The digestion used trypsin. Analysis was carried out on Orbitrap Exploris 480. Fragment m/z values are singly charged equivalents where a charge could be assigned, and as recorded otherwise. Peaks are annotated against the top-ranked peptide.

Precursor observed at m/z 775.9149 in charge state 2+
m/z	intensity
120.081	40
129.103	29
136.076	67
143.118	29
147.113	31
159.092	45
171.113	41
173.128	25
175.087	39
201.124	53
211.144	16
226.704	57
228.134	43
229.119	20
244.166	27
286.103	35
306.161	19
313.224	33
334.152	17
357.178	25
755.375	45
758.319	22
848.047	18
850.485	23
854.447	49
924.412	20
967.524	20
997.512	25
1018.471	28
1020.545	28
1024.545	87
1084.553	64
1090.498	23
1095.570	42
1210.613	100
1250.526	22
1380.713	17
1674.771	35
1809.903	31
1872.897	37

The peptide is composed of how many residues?
15 residues.

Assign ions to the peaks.
y1 147.113
y2 244.166
y6 755.375
y7 854.447
y8 967.524
y9 1024.545
y10 1095.570
y11 1210.613
y13 1380.713
b2 171.113
b3 228.134
y1-H2O 129.103
a2 143.118
int. LD-CO 201.124
int. LD 229.119
int. AGLD 357.178
immonium F 120.081
immonium Y 136.076

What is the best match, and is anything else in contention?
VAGLDAGLVYNSFPK [0.99]

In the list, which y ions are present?
y1, y2, y6, y7, y8, y9, y10, y11 and y13.

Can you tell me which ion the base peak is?
The m/z 1210.613 peak is y11, meaning the last 11 residues (DAGLVYNSFPK), charge 1+.

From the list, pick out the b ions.
b2 and b3.

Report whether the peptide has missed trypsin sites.
Zero.